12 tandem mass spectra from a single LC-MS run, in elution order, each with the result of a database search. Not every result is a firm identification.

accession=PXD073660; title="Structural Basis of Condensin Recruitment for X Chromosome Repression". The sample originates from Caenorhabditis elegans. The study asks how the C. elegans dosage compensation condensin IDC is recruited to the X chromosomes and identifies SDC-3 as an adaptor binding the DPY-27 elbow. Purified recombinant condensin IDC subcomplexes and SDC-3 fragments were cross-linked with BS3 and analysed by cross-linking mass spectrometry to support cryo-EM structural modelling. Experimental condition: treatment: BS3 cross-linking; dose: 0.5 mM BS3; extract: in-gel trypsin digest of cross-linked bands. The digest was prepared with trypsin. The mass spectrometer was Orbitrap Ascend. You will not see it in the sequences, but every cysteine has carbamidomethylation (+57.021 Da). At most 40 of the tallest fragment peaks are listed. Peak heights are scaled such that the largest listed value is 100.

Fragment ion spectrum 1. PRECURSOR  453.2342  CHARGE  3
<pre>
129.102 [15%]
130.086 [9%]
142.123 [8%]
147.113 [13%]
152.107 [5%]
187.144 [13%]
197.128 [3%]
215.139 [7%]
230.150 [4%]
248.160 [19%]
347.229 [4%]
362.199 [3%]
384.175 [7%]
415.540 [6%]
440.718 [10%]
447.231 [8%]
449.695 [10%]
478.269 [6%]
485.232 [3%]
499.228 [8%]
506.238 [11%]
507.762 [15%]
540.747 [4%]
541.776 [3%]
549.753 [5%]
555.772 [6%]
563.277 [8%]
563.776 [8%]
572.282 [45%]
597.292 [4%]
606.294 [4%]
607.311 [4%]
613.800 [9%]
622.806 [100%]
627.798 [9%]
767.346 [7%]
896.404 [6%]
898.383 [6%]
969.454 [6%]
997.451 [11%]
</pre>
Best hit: LTENRHEMVTK
P(correct): 0.99
Could also be: none
Annotation:
<pre>
129.102 [15%] "y1-H2O"
130.086 [9%] "y1-NH3"
142.123 [8%] "?"
147.113 [13%] "y1"
152.107 [5%] "?"
187.144 [13%] "a2"
197.128 [3%] "b2-H2O"
215.139 [7%] "b2"
230.150 [4%] "y2-H2O"
248.160 [19%] "y2"
347.229 [4%] "y3"
362.199 [3%] "?"
384.175 [7%] "?"
415.540 [6%] "y10³⁺"
440.718 [10%] "b7²⁺"
447.231 [8%] "precursor-H2O³⁺"
449.695 [10%] "?"
478.269 [6%] "y4"
485.232 [3%] "?"
499.228 [8%] "?"
506.238 [11%] "b8²⁺"
507.762 [15%] "y8²⁺"
540.747 [4%] "?"
541.776 [3%] "?"
549.753 [5%] "?"
555.772 [6%] "b9²⁺"
563.277 [8%] "y9-H2O²⁺"
563.776 [8%] "y9-H2O²⁺ M+1"
572.282 [45%] "y9²⁺"
597.292 [4%] "?"
606.294 [4%] "b10²⁺"
607.311 [4%] "y5"
613.800 [9%] "y10-H2O²⁺"
622.806 [100%] "y10²⁺"
627.798 [9%] "?"
767.346 [7%] "?"
896.404 [6%] "?"
898.383 [6%] "?"
969.454 [6%] "?"
997.451 [11%] "?"
</pre>

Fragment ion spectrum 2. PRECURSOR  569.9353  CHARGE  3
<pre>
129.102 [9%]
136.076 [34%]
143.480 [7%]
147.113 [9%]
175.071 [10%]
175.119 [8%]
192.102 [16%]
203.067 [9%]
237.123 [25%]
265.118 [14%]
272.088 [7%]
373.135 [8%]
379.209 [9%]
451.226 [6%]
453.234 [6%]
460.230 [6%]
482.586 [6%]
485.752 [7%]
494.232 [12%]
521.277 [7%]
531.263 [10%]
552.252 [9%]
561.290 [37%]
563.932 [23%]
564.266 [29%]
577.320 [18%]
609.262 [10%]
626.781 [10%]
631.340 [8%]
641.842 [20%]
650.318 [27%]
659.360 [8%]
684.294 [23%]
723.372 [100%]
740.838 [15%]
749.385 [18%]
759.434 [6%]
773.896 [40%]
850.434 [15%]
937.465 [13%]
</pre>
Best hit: KRQVLDDDEDDGFR
P(correct): 0.90
Could also be: none
Annotation:
<pre>
129.102 [9%] "?"
136.076 [34%] "?"
143.480 [7%] "?"
147.113 [9%] "?"
175.071 [10%] "?"
175.119 [8%] "y1"
192.102 [16%] "?"
203.067 [9%] "?"
237.123 [25%] "?"
265.118 [14%] "?"
272.088 [7%] "?"
373.135 [8%] "?"
379.209 [9%] "y3"
451.226 [6%] "?"
453.234 [6%] "?"
460.230 [6%] "?"
482.586 [6%] "?"
485.752 [7%] "b8²⁺"
494.232 [12%] "y4"
521.277 [7%] "?"
531.263 [10%] "?"
552.252 [9%] "?"
561.290 [37%] "?"
563.932 [23%] "precursor-H2O³⁺"
564.266 [29%] "precursor-NH3³⁺"
577.320 [18%] "?"
609.262 [10%] "y5"
626.781 [10%] "?"
631.340 [8%] "?"
641.842 [20%] "?"
650.318 [27%] "?"
659.360 [8%] "?"
684.294 [23%] "?"
723.372 [100%] "?"
740.838 [15%] "?"
749.385 [18%] "?"
759.434 [6%] "?"
773.896 [40%] "?"
850.434 [15%] "?"
937.465 [13%] "?"
</pre>

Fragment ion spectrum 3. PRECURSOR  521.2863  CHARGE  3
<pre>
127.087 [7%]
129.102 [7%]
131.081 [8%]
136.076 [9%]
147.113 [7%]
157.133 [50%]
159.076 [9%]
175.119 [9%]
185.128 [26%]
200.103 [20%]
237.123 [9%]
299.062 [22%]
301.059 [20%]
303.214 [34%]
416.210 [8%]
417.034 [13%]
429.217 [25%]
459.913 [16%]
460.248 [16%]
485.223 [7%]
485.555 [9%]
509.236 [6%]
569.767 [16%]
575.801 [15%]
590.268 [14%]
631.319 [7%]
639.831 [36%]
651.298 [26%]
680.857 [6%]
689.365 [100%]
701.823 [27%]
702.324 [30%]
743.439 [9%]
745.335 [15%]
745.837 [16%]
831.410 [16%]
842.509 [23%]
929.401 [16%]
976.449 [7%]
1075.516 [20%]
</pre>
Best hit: AIVQVRFDNTDKR
P(correct): 0.90
Could also be: none
Annotation:
<pre>
127.087 [7%] "?"
129.102 [7%] "?"
131.081 [8%] "?"
136.076 [9%] "?"
147.113 [7%] "?"
157.133 [50%] "a2"
159.076 [9%] "?"
175.119 [9%] "y1"
185.128 [26%] "b2"
200.103 [20%] "?"
237.123 [9%] "?"
299.062 [22%] "?"
301.059 [20%] "?"
303.214 [34%] "y2"
416.210 [8%] "?"
417.034 [13%] "?"
429.217 [25%] "?"
459.913 [16%] "y11³⁺"
460.248 [16%] "y11³⁺ M+1"
485.223 [7%] "?"
485.555 [9%] "?"
509.236 [6%] "?"
569.767 [16%] "?"
575.801 [15%] "y9²⁺"
590.268 [14%] "?"
631.319 [7%] "y10-NH3²⁺"
639.831 [36%] "y10²⁺"
651.298 [26%] "?"
680.857 [6%] "y11-NH3²⁺"
689.365 [100%] "y11²⁺"
701.823 [27%] "?"
702.324 [30%] "?"
743.439 [9%] "?"
745.335 [15%] "?"
745.837 [16%] "?"
831.410 [16%] "?"
842.509 [23%] "?"
929.401 [16%] "?"
976.449 [7%] "?"
1075.516 [20%] "?"
</pre>

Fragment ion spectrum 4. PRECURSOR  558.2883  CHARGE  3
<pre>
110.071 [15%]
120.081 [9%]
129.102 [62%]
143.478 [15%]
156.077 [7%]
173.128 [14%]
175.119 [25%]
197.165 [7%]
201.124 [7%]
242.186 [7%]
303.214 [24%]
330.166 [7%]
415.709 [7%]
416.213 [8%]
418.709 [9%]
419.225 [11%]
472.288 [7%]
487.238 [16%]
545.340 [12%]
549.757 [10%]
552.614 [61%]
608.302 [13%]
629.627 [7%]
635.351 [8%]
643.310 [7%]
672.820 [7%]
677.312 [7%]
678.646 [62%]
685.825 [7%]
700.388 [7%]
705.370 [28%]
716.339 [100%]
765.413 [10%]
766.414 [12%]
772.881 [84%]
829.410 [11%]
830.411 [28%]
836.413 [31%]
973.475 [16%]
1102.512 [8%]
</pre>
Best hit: KLSELEHMCLEKR
P(correct): 0.99
Could also be: none
Annotation:
<pre>
110.071 [15%] "immonium H"
120.081 [9%] "?"
129.102 [62%] "?"
143.478 [15%] "?"
156.077 [7%] "?"
173.128 [14%] "int LS-CO"
175.119 [25%] "y1"
197.165 [7%] "?"
201.124 [7%] "int LS"
242.186 [7%] "b2"
303.214 [24%] "y2"
330.166 [7%] "int LSE"
415.709 [7%] "?"
416.213 [8%] "?"
418.709 [9%] "y6²⁺"
419.225 [11%] "b7²⁺"
472.288 [7%] "?"
487.238 [16%] "y7²⁺"
545.340 [12%] "y4"
549.757 [10%] "?"
552.614 [61%] "precursor-NH3³⁺"
608.302 [13%] "y9²⁺"
629.627 [7%] "?"
635.351 [8%] "?"
643.310 [7%] "?"
672.820 [7%] "y10²⁺"
677.312 [7%] "b11-NH3²⁺"
678.646 [62%] "?"
685.825 [7%] "b11²⁺"
700.388 [7%] "b6"
705.370 [28%] "y5"
716.339 [100%] "y11²⁺"
765.413 [10%] "?"
766.414 [12%] "?"
772.881 [84%] "y12²⁺"
829.410 [11%] "?"
830.411 [28%] "?"
836.413 [31%] "y6"
973.475 [16%] "y7"
1102.512 [8%] "y8"
</pre>

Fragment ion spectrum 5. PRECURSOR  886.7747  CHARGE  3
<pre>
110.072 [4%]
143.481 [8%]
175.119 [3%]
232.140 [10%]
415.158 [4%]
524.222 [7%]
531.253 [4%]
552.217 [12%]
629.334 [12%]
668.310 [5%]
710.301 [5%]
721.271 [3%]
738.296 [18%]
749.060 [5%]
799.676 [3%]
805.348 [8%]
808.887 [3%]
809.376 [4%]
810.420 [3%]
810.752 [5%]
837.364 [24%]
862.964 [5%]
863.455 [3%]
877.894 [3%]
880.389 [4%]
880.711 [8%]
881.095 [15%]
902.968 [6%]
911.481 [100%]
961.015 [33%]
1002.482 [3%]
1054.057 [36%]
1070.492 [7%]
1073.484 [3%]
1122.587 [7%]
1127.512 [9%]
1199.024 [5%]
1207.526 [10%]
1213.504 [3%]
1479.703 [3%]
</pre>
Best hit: NDNAHWVPPVVGDQERQAAVTAQR
P(correct): 0.90
Could also be: none
Annotation:
<pre>
110.072 [4%] "immonium H"
143.481 [8%] "?"
175.119 [3%] "y1"
232.140 [10%] "?"
415.158 [4%] "b4"
524.222 [7%] "a5"
531.253 [4%] "?"
552.217 [12%] "b5"
629.334 [12%] "y11²⁺"
668.310 [5%] "?"
710.301 [5%] "a6"
721.271 [3%] "b6-NH3"
738.296 [18%] "b6"
749.060 [5%] "?"
799.676 [3%] "?"
805.348 [8%] "?"
808.887 [3%] "?"
809.376 [4%] "?"
810.420 [3%] "y22³⁺"
810.752 [5%] "y22³⁺ M+1"
837.364 [24%] "b7"
862.964 [5%] "y16²⁺"
863.455 [3%] "?"
877.894 [3%] "?"
880.389 [4%] "?"
880.711 [8%] "?"
881.095 [15%] "precursor-NH3³⁺"
902.968 [6%] "y17-NH3²⁺"
911.481 [100%] "y17²⁺"
961.015 [33%] "y18²⁺"
1002.482 [3%] "?"
1054.057 [36%] "y19²⁺"
1070.492 [7%] "?"
1073.484 [3%] "?"
1122.587 [7%] "y20²⁺"
1127.512 [9%] "?"
1199.024 [5%] "?"
1207.526 [10%] "?"
1213.504 [3%] "?"
1479.703 [3%] "?"
</pre>

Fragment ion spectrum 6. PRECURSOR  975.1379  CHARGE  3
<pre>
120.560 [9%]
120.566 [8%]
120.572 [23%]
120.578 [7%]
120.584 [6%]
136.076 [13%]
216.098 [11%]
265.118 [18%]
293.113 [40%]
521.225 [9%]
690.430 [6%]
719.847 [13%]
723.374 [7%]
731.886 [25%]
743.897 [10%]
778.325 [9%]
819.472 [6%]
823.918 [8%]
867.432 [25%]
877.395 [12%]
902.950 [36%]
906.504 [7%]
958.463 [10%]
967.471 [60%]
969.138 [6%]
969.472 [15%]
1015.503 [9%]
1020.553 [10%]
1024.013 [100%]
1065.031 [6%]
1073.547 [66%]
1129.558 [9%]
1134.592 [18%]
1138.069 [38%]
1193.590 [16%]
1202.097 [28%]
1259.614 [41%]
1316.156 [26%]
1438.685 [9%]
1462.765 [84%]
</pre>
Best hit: YELDQEVIEASNTQEVTYRHQATAK
P(correct): 0.90
Could also be: none
Annotation:
<pre>
120.560 [9%] "?"
120.566 [8%] "?"
120.572 [23%] "?"
120.578 [7%] "?"
120.584 [6%] "?"
136.076 [13%] "immonium Y"
216.098 [11%] "int NT"
265.118 [18%] "a2"
293.113 [40%] "b2"
521.225 [9%] "b4"
690.430 [6%] "?"
719.847 [13%] "?"
723.374 [7%] "?"
731.886 [25%] "?"
743.897 [10%] "?"
778.325 [9%] "b6"
819.472 [6%] "?"
823.918 [8%] "y14²⁺"
867.432 [25%] "y15²⁺"
877.395 [12%] "b7"
902.950 [36%] "y16²⁺"
906.504 [7%] "?"
958.463 [10%] "y17-H2O²⁺"
967.471 [60%] "y17²⁺"
969.138 [6%] "precursor-H2O³⁺"
969.472 [15%] "precursor-NH3³⁺"
1015.503 [9%] "y18-NH3²⁺"
1020.553 [10%] "?"
1024.013 [100%] "y18²⁺"
1065.031 [6%] "y19-NH3²⁺"
1073.547 [66%] "y19²⁺"
1129.558 [9%] "y20-NH3²⁺"
1134.592 [18%] "?"
1138.069 [38%] "y20²⁺"
1193.590 [16%] "y21-NH3²⁺"
1202.097 [28%] "y21²⁺"
1259.614 [41%] "y22²⁺"
1316.156 [26%] "y23²⁺"
1438.685 [9%] "?"
1462.765 [84%] "?"
</pre>

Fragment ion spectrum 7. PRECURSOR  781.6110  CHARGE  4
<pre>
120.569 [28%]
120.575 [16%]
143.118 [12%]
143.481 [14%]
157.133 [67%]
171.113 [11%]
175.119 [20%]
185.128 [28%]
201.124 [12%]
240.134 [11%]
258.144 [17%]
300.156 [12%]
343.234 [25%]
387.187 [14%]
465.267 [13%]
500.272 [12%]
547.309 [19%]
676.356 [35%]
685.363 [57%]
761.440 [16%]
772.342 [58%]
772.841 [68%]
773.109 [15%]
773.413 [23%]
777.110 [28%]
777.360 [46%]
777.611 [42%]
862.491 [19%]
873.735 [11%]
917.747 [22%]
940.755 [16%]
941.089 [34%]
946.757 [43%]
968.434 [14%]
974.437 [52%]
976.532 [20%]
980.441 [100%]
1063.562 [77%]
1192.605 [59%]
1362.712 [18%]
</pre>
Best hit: ALTSDDDRPYADTDSMPEVDLDVDRRR
P(correct): 0.60
Could also be: none
Annotation:
<pre>
120.569 [28%] "?"
120.575 [16%] "?"
143.118 [12%] "?"
143.481 [14%] "?"
157.133 [67%] "a2"
171.113 [11%] "?"
175.119 [20%] "y1"
185.128 [28%] "b2"
201.124 [12%] "?"
240.134 [11%] "?"
258.144 [17%] "?"
300.156 [12%] "?"
343.234 [25%] "?"
387.187 [14%] "?"
465.267 [13%] "y7²⁺"
500.272 [12%] "?"
547.309 [19%] "?"
676.356 [35%] "y11-H2O²⁺"
685.363 [57%] "y11²⁺"
761.440 [16%] "?"
772.342 [58%] "?"
772.841 [68%] "?"
773.109 [15%] "?"
773.413 [23%] "?"
777.110 [28%] "precursor-H2O⁴⁺"
777.360 [46%] "precursor-NH3⁴⁺"
777.611 [42%] "precursor-NH3⁴⁺ M+1"
862.491 [19%] "?"
873.735 [11%] "?"
917.747 [22%] "y23³⁺"
940.755 [16%] "?"
941.089 [34%] "?"
946.757 [43%] "y24³⁺"
968.434 [14%] "?"
974.437 [52%] "?"
976.532 [20%] "?"
980.441 [100%] "y25³⁺"
1063.562 [77%] "?"
1192.605 [59%] "?"
1362.712 [18%] "?"
</pre>

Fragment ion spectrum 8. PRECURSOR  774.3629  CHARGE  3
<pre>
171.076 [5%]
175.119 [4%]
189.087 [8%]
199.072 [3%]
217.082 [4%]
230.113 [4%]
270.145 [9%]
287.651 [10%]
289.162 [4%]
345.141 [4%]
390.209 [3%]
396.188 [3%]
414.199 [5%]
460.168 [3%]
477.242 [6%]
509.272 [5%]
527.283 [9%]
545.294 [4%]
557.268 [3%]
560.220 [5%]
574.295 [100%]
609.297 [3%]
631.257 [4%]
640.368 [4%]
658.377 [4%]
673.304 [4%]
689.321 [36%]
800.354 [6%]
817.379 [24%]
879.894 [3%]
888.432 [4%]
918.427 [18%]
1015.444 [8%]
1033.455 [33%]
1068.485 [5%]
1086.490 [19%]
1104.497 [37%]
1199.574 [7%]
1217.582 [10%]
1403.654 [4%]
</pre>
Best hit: STVGSILDDSELADTQDPSTNR
P(correct): 0.99
Could also be: none
Annotation:
<pre>
171.076 [5%] "b2-H2O"
175.119 [4%] "y1"
189.087 [8%] "b2"
199.072 [3%] "int SE-H2O"
217.082 [4%] "int SE"
230.113 [4%] "int TQ"
270.145 [9%] "b3-H2O"
287.651 [10%] "y5²⁺"
289.162 [4%] "y2"
345.141 [4%] "int DTQ"
390.209 [3%] "y3"
396.188 [3%] "?"
414.199 [5%] "b5-H2O"
460.168 [3%] "int DTQD"
477.242 [6%] "y4"
509.272 [5%] "?"
527.283 [9%] "b6-H2O"
545.294 [4%] "b6"
557.268 [3%] "y5-NH3"
560.220 [5%] "?"
574.295 [100%] "y5"
609.297 [3%] "y11²⁺"
631.257 [4%] "?"
640.368 [4%] "b7-H2O"
658.377 [4%] "b7"
673.304 [4%] "?"
689.321 [36%] "y6"
800.354 [6%] "y7-NH3"
817.379 [24%] "y7"
879.894 [3%] "y16-H2O²⁺"
888.432 [4%] "b9"
918.427 [18%] "y8"
1015.444 [8%] "y9-H2O"
1033.455 [33%] "y9"
1068.485 [5%] "?"
1086.490 [19%] "b11-H2O"
1104.497 [37%] "b11"
1199.574 [7%] "b12-H2O"
1217.582 [10%] "b12"
1403.654 [4%] "b14"
</pre>

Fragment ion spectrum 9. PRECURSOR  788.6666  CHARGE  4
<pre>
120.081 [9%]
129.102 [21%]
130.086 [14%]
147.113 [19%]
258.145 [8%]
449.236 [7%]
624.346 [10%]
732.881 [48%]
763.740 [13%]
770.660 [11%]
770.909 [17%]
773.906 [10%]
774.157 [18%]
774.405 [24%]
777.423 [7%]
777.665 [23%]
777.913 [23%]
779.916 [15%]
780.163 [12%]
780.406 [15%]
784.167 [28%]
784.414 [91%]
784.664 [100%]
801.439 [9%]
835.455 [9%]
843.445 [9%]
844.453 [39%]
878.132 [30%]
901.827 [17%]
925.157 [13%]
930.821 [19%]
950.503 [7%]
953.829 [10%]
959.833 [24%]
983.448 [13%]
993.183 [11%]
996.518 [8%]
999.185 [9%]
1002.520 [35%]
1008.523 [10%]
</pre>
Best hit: RPQIEAQQRELDALNRELQLTEASSQK
P(correct): 0.90
Could also be: none
Annotation:
<pre>
120.081 [9%] "?"
129.102 [21%] "y1-H2O"
130.086 [14%] "y1-NH3"
147.113 [19%] "y1"
258.145 [8%] "y2-NH3"
449.236 [7%] "y4"
624.346 [10%] "b5"
732.881 [48%] "b12²⁺"
763.740 [13%] "b19³⁺"
770.660 [11%] "?"
770.909 [17%] "?"
773.906 [10%] "?"
774.157 [18%] "?"
774.405 [24%] "?"
777.423 [7%] "?"
777.665 [23%] "?"
777.913 [23%] "?"
779.916 [15%] "?"
780.163 [12%] "?"
780.406 [15%] "?"
784.167 [28%] "precursor-H2O⁴⁺"
784.414 [91%] "precursor-NH3⁴⁺"
784.664 [100%] "precursor-NH3⁴⁺ M+1"
801.439 [9%] "b20³⁺"
835.455 [9%] "y15-H2O²⁺"
843.445 [9%] "y22³⁺"
844.453 [39%] "y15²⁺"
878.132 [30%] "b22³⁺"
901.827 [17%] "?"
925.157 [13%] "?"
930.821 [19%] "b24³⁺"
950.503 [7%] "?"
953.829 [10%] "?"
959.833 [24%] "b25³⁺"
983.448 [13%] "?"
993.183 [11%] "?"
996.518 [8%] "?"
999.185 [9%] "y26³⁺"
1002.520 [35%] "b26³⁺"
1008.523 [10%] "?"
</pre>

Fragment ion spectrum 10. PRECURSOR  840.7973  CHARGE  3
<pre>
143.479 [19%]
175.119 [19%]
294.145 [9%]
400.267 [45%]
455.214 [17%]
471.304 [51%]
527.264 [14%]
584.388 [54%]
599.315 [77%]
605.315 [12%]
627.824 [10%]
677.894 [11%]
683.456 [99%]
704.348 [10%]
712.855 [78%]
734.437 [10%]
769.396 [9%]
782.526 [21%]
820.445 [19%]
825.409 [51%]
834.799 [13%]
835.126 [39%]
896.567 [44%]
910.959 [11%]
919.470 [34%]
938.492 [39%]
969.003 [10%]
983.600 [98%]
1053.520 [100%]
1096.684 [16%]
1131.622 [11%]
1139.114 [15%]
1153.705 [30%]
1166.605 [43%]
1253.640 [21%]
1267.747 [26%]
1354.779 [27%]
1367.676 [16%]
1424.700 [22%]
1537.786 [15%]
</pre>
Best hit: RAEIEPEIDLSNGLSNVVIAPKR
P(correct): 0.99
Could also be: none
Annotation:
<pre>
143.479 [19%] "?"
175.119 [19%] "y1"
294.145 [9%] "?"
400.267 [45%] "y3"
455.214 [17%] "int PEID"
471.304 [51%] "y4"
527.264 [14%] "b9²⁺"
584.388 [54%] "y5"
599.315 [77%] "b5"
605.315 [12%] "?"
627.824 [10%] "?"
677.894 [11%] "y13²⁺"
683.456 [99%] "y6"
704.348 [10%] "?"
712.855 [78%] "b13²⁺"
734.437 [10%] "y14²⁺"
769.396 [9%] "b14²⁺"
782.526 [21%] "y7"
820.445 [19%] "?"
825.409 [51%] "b7"
834.799 [13%] "precursor-H2O³⁺"
835.126 [39%] "precursor-NH3³⁺"
896.567 [44%] "y8"
910.959 [11%] "b17-NH3²⁺"
919.470 [34%] "b17²⁺"
938.492 [39%] "b8"
969.003 [10%] "b18²⁺"
983.600 [98%] "y9"
1053.520 [100%] "b9"
1096.684 [16%] "y10"
1131.622 [11%] "?"
1139.114 [15%] "?"
1153.705 [30%] "y11"
1166.605 [43%] "b10"
1253.640 [21%] "b11"
1267.747 [26%] "y12"
1354.779 [27%] "y13"
1367.676 [16%] "b12"
1424.700 [22%] "b13"
1537.786 [15%] "b14"
</pre>

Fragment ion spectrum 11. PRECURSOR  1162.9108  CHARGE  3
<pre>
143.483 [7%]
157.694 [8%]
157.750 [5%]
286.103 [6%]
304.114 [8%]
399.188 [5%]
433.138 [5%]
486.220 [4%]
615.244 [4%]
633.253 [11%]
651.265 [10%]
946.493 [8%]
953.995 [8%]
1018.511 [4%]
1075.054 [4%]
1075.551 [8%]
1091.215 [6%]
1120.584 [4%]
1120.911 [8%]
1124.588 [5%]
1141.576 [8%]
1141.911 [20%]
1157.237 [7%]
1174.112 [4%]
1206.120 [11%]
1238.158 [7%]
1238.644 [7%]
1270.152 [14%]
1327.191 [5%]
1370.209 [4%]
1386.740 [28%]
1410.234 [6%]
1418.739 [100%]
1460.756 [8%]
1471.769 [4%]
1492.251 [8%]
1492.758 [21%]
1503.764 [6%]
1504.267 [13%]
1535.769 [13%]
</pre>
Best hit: TDSLSM(ox)PSIQYVLEQLTSNQTLRM(ox)NNTTIR
P(correct): 0.90
Could also be: none
Annotation:
<pre>
143.483 [7%] "?"
157.694 [8%] "?"
157.750 [5%] "?"
286.103 [6%] "b3-H2O"
304.114 [8%] "b3"
399.188 [5%] "b4-H2O"
433.138 [5%] "?"
486.220 [4%] "b5-H2O"
615.244 [4%] "?"
633.253 [11%] "b6-H2O"
651.265 [10%] "b6"
946.493 [8%] "?"
953.995 [8%] "y16²⁺"
1018.511 [4%] "y17²⁺"
1075.054 [4%] "y18²⁺"
1075.551 [8%] "y18²⁺ M+1"
1091.215 [6%] "?"
1120.584 [4%] "?"
1120.911 [8%] "?"
1124.588 [5%] "y19²⁺"
1141.576 [8%] "precursor-CH4SO³⁺"
1141.911 [20%] "precursor-CH4SO³⁺ M+1"
1157.237 [7%] "precursor-NH3³⁺"
1174.112 [4%] "?"
1206.120 [11%] "y20²⁺"
1238.158 [7%] "y21-CH4SO²⁺"
1238.644 [7%] "?"
1270.152 [14%] "y21²⁺"
1327.191 [5%] "?"
1370.209 [4%] "y23²⁺"
1386.740 [28%] "y24-CH4SO²⁺"
1410.234 [6%] "?"
1418.739 [100%] "y24²⁺"
1460.756 [8%] "?"
1471.769 [4%] "?"
1492.251 [8%] "y25²⁺"
1492.758 [21%] "y25²⁺ M+1"
1503.764 [6%] "y26-CH4SO²⁺"
1504.267 [13%] "y26-CH4SO²⁺ M+1"
1535.769 [13%] "y26²⁺"
</pre>

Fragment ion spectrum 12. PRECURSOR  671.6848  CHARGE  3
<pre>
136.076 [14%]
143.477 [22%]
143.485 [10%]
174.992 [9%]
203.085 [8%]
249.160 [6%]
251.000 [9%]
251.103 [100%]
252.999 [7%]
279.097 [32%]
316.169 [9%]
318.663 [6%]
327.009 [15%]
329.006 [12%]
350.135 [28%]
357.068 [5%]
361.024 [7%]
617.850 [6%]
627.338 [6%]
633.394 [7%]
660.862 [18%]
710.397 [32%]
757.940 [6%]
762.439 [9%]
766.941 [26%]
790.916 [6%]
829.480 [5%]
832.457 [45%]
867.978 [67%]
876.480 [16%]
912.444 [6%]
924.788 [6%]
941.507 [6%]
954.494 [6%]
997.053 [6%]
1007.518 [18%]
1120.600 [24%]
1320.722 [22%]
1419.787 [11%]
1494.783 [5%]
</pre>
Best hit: DYAMIVSLLMNEVTSAKK
P(correct): 0.99
Could also be: none
Annotation:
<pre>
136.076 [14%] "immonium Y"
143.477 [22%] "?"
143.485 [10%] "?"
174.992 [9%] "?"
203.085 [8%] "int AM"
249.160 [6%] "?"
251.000 [9%] "?"
251.103 [100%] "a2"
252.999 [7%] "?"
279.097 [32%] "b2"
316.169 [9%] "int AMI"
318.663 [6%] "?"
327.009 [15%] "?"
329.006 [12%] "?"
350.135 [28%] "b3"
357.068 [5%] "?"
361.024 [7%] "?"
617.850 [6%] "?"
627.338 [6%] "?"
633.394 [7%] "y6"
660.862 [18%] "y12²⁺"
710.397 [32%] "y13²⁺"
757.940 [6%] "y14-H2O²⁺"
762.439 [9%] "y7"
766.941 [26%] "y14²⁺"
790.916 [6%] "?"
829.480 [5%] "?"
832.457 [45%] "y15²⁺"
867.978 [67%] "y16²⁺"
876.480 [16%] "y8"
912.444 [6%] "?"
924.788 [6%] "?"
941.507 [6%] "?"
954.494 [6%] "?"
997.053 [6%] "?"
1007.518 [18%] "y9"
1120.600 [24%] "y10"
1320.722 [22%] "y12"
1419.787 [11%] "y13"
1494.783 [5%] "?"
</pre>